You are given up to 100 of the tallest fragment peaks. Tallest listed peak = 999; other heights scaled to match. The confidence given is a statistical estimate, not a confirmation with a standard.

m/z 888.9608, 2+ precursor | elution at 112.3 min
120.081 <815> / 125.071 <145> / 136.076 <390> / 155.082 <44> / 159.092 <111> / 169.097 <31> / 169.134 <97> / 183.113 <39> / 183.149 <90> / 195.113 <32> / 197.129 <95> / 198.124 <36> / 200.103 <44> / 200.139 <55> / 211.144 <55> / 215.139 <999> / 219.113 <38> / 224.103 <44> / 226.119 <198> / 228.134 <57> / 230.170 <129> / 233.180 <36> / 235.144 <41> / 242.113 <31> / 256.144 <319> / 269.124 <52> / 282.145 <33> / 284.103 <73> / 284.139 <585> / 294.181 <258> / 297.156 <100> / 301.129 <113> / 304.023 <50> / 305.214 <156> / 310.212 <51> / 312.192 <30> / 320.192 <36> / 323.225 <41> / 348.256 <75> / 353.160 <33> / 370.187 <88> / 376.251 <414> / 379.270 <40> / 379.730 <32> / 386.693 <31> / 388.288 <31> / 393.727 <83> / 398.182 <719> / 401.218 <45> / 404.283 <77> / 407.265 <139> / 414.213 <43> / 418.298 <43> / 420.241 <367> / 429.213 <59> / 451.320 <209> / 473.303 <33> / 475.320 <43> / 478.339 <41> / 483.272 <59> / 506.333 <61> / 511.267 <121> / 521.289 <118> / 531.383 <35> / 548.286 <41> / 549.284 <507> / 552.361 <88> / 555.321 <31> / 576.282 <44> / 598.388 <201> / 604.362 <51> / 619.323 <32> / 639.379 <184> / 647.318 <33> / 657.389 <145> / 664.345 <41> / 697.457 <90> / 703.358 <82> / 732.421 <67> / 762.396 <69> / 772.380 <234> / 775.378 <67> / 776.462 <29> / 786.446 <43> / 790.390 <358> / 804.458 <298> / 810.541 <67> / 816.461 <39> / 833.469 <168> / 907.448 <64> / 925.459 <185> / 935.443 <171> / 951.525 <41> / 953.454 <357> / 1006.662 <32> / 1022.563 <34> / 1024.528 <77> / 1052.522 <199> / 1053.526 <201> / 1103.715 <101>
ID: (tmtpro)-DEPGSYVPWNIPV (very strong)
Modified residues: a TMTpro tag on the N-terminus
Protein match: Aldehyde oxidase 1 (Aox1, Q9Z0U5)
Position in protein: 1321-1333
Species: Rattus norvegicus
Annotation: 215.139 y2 | 420.241 b1 | 549.284 b2 | 703.358 b4 | 790.390 b5 | 953.454 b6 | 1052.522 b7 | 197.129 y2-H2O | 310.212 y3-H2O | 772.380 b5-H2O | 935.443 b6-H2O | 521.289 a2 | 762.396 a5 | 925.459 a6 | 1024.528 a7 | 224.103 int. PGS-H2O | 242.113 int. PGS | 398.182 int. PWN | 414.213 int. WNI | 511.267 int. PWNI | 136.076 Imm-Y | 159.092 Imm-W | 305.214 intact tag | 1053.526 b7 iso1

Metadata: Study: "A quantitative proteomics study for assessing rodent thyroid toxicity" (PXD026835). This one is from Rattus norvegicus. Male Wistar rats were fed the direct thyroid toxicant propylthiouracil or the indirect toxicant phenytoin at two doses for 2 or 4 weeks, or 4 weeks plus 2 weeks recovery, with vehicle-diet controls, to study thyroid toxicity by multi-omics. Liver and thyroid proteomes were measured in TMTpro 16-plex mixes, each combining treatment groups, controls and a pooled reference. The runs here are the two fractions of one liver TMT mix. The sample: strain: Wistar (RjHan:WI), male; material: liver; fraction: 1. Protein cleavage by trypsin. These are HCD spectra acquired on Q Exactive HF.